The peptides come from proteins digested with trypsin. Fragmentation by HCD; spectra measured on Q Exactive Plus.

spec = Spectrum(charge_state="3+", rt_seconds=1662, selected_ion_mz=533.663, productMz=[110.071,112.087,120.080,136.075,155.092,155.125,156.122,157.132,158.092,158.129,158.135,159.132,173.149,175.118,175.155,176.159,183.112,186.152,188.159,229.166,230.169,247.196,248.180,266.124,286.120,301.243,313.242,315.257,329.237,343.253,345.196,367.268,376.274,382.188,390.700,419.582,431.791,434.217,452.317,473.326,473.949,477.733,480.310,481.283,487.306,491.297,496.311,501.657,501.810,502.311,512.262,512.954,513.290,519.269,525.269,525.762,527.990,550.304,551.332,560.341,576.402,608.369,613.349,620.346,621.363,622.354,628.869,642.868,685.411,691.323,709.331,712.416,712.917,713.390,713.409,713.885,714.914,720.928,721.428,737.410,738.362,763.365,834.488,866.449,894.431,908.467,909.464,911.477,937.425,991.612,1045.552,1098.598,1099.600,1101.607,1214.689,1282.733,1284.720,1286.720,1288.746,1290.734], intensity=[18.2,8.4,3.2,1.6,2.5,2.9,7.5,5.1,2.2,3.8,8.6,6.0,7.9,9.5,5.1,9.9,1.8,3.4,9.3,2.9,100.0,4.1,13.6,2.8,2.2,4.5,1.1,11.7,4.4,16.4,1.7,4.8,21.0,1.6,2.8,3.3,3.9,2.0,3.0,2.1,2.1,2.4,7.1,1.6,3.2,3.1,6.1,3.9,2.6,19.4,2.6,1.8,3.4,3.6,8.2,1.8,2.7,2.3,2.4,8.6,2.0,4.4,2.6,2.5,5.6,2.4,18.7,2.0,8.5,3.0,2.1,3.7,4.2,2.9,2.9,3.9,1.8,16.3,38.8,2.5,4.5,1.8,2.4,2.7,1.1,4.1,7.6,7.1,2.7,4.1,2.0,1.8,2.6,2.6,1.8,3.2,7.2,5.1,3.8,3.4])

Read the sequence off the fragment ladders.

Precursor m/z 533.663 at 3+ works out to 1597.967 Da neutral mass.

b series, N-terminal end first, starting from the mass of a proton (1.007):
b1 343.253: +342.246 = L/I with the terminal +229.16
b2 480.310: +137.057 = H
b3 608.369: +128.059 = Q
b4 737.410: +129.041 = E
b5 866.449: +129.039 = E
Remaining mass between the last b ion and MH+ - H2O: 714.51 = maybe K(+229.16) + K(+229.16)

Result: (tmt)-LHQEE(714.51 Da), incomplete where a mass is shown. Mass does not tell L from I, so L stands for either.

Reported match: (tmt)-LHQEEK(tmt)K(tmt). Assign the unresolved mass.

K(tmt)K(tmt) accounts for the 714.51 gap (calc. 714.516).
Its calculated mass is 1597.976 Da, and the precursor gives 1597.967.

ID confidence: confident
Identified fragments: 376.274: y1 +K(tmt); 367.268: y2(2+) +K(tmt); 431.791: y3(2+) +E; 991.612: y4 +E; 496.311: y4(2+); 560.341: y5(2+) +Q; 628.869: y6(2+) +H; 419.582: y6(3+); 343.253: b1 +(tmt)-L; 480.310: b2 +H; 608.369: b3 +Q; 737.410: b4 +E; 866.449: b5 +E; 487.306: y4-H2O(2+); 551.332: y5-H2O(2+); 315.257: a1; 452.317: a2; 527.990: p-NH3(3+); 110.071: imm(H); 230.169: tag ion